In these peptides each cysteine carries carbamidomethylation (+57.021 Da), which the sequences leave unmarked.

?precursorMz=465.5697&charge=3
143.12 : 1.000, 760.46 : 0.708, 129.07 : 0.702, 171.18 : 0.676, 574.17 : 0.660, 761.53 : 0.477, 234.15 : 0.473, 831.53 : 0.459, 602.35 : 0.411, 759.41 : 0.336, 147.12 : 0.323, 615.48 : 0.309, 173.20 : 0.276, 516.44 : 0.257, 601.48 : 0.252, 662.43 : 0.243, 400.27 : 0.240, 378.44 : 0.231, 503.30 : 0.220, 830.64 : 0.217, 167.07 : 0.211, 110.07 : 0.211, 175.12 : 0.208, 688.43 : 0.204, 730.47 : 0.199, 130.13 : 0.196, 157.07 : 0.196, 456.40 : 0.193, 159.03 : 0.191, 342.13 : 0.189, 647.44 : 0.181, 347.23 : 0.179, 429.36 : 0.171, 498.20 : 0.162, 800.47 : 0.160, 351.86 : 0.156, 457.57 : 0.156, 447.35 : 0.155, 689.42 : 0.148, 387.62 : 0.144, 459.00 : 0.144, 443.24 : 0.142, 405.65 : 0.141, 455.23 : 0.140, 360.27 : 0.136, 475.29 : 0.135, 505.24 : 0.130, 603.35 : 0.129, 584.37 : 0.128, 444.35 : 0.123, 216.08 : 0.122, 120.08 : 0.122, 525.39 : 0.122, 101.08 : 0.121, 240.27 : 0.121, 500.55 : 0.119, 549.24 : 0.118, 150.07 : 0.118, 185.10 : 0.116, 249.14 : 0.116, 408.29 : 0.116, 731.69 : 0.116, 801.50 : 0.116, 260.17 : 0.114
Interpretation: TM[Oxidation]DDRTGVGVISK
Assignment confidence: confident, 99%
Elemental formula: C56H99N17O22S
Theoretical neutral mass: 1393.6871 Da
Mass error: +0.1 ppm
Intensity explained: 31%
Backbone bonds with an ion: 11 of 12
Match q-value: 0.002
From protein: Bifunctional dihydrofolate reductase-thymidylate synthase (Q07422)
Position in protein: 340-352
Taxon: Toxoplasma gondii
Observed mass: 1393.687 Da
Identified fragments: y1-H2O (129.07), y1 (147.12), y2 (234.15), b2 (249.14), y3 (347.23), y9 2+ (459.00), b9 2+ (475.29), y5 (503.30), y10 2+ (516.44), y11 2+ (574.17), y6 (602.35), y6 isotope (603.35), y12 2+ (647.44), y8 (760.46)

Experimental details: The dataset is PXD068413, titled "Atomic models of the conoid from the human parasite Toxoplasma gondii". The sample was prepared from Toxoplasma gondii. Digestion was done with trypsin. The data come from Orbitrap Eclipse. MS2 resolution: low (0.5 m/z tolerance).